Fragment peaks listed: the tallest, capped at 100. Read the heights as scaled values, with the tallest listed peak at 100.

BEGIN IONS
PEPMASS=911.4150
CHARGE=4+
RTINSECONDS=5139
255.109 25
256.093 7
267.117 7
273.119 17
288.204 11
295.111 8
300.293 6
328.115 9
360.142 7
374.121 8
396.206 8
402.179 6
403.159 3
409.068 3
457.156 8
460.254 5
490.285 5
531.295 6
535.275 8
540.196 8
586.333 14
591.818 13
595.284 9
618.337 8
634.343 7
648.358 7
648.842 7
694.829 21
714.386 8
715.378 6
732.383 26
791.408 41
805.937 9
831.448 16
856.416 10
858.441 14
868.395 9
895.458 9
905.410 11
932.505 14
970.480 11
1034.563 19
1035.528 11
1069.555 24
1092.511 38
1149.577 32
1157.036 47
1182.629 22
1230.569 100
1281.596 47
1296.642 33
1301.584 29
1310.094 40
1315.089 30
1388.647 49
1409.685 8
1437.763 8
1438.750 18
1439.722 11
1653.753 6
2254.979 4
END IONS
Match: AFLQAILEHEEQDEEEDEVPDDETVNQMIAR
Estimated probability: 0.90
Modified residues: none; Chemical formula: C153H236N40O61S; Intensity explained: 17%; Backbone bonds with an ion: 10 of 30; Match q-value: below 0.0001
Annotated peaks: 1388.647 = y12, 732.383 = y6, 694.829 = y12^2+, 831.448 = y7, 932.505 = y8, 1409.685 = b12, 618.337 = y5, 1653.753 = b14, 531.295 = b5, 460.254 = b4, 490.285 = y4, 2254.979 = b19

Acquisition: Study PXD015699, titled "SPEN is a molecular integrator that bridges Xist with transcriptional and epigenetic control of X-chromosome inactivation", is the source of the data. Taxonomy: Mus musculus. The sample was digested using trypsin. Mass spectrometer Q Exactive HF-X, fragmentation HCD.